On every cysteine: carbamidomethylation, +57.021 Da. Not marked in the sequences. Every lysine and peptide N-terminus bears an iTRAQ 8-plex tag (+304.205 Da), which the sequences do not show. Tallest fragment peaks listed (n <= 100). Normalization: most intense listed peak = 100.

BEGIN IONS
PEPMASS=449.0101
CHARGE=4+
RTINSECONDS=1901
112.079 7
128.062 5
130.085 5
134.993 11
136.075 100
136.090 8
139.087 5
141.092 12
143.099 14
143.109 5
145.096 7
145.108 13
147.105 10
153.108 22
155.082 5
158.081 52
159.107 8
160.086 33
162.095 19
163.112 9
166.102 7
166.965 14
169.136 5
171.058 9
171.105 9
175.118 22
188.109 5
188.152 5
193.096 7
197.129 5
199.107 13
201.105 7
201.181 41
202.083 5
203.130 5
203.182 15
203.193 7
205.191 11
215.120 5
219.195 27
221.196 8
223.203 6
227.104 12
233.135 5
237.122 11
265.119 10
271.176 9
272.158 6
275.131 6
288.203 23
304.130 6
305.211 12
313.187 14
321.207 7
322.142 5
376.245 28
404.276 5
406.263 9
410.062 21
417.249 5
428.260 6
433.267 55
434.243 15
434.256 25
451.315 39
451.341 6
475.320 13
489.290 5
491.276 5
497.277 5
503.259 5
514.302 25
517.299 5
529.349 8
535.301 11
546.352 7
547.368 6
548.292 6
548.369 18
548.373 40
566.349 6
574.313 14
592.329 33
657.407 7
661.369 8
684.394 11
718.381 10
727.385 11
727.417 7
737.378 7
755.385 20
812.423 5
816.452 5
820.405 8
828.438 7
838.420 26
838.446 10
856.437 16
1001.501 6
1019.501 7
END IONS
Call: ETGYTYILPK (99%)
Mods: only the fixed ones; Intensity explained: 27%; Bond coverage: 8 of 9; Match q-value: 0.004; From protein: Pre-mRNA-processing-splicing factor 8 (Prpf8, Q99PV0); Location: 2099-2108; Measured neutral mass: 1792.011 Da; Order not fixed by the main ion series: none
Ion assignments: 136.075 is imm. Y; 305.211 is cleaved tag; 406.263 is a(1)+; 434.256 is b(1)+; 451.315 is y(1)+; 517.299 is b(2)-H2O+; 535.301 is b(2)+; 548.369 is y(2)+; 574.313 is b(3)-H2O+; 592.329 is b(3)+; 737.378 is b(4)-H2O+; 755.385 is b(4)+; 828.438 is a(5)+; 838.420 is b(5)-H2O+; 856.437 is b(5)+; 1001.501 is b(6)-H2O+; 1019.501 is b(6)+

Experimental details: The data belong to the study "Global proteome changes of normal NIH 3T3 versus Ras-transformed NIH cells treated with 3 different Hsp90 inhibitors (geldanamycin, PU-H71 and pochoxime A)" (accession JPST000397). The sample comes from Mus musculus. Sample details: material: cultured fibroblast cells; time: 24 h treatment; medium: DMEM with 10% fetal bovine serum; mixed in run: normal NIH-3T3 and Ras-transformed NIH-3T3 cells treated with vehicle (DMSO), geldanamycin, PU-H71 or pochoxime A. enzyme=trypsin. Instrument | TripleTOF 5600.